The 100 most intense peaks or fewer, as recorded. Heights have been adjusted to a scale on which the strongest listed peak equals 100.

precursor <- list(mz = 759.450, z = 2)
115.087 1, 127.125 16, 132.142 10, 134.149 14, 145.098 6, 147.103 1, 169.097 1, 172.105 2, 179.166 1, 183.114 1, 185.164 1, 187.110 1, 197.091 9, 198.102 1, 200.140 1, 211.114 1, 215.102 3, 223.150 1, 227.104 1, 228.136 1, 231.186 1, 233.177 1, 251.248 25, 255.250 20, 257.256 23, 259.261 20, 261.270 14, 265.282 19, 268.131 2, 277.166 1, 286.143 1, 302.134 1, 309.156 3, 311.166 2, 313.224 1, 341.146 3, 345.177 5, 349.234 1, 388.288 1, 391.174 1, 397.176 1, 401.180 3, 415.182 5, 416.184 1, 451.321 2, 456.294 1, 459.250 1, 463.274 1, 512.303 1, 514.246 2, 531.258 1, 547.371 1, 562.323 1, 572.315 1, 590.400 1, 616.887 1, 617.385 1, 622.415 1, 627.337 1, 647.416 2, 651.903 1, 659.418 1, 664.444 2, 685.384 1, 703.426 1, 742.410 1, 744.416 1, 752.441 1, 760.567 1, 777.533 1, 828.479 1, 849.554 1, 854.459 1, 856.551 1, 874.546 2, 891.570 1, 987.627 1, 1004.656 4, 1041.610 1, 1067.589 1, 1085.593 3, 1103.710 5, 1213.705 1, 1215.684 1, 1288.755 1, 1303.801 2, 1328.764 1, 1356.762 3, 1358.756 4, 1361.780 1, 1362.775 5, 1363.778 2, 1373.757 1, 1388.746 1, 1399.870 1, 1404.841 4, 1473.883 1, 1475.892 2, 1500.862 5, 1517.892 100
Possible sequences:
1. (+42.01)-ATAEVLNIGRK(+304.21) (99%)
Modifications: acetylation on the N-terminus and a TMTpro tag on K11; Formula: C60[13C]7H117N17[15N]2O20; Calculated monoisotopic mass: 1516.8898 Da; Matched intensity: 50%; Neutral mass: 1516.885 Da; Stretches of unproven order: G9-R10
Peak identities:
mz,ion
451.321,y1
664.444,y3
777.533,y4
891.570,y5
1004.656,y6
1103.710,y7
616.887,y8++
1303.801,y9
1404.841,y10
215.102,b2
286.143,b3
415.182,b4
514.246,b5
627.337,b6
854.459,b8
1067.589,b10
590.400,y2-NH3
647.416,y3-NH3
874.546,y5-NH3
987.627,y6-NH3
197.091,b2-H2O
268.131,b3-H2O
397.176,b4-H2O
187.110,a2
1517.892,precursor
127.125,tag reporter
132.142,tag reporter
134.149,tag reporter
416.184,b4 M+1

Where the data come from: Species of origin: Cricetulus griseus. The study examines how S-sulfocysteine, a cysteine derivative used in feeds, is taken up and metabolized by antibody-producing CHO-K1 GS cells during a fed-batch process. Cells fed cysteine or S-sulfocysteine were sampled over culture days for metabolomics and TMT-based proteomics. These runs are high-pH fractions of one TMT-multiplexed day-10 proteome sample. Experimental condition: run type: fraction series; strain: CHO-K1 GS; material: cells; extract: tryptic peptides, high pH reversed-phase fraction; fraction: fraction 3. Peptides were produced with trypsin as the protease. The mass spectrometer was timsTOF Pro.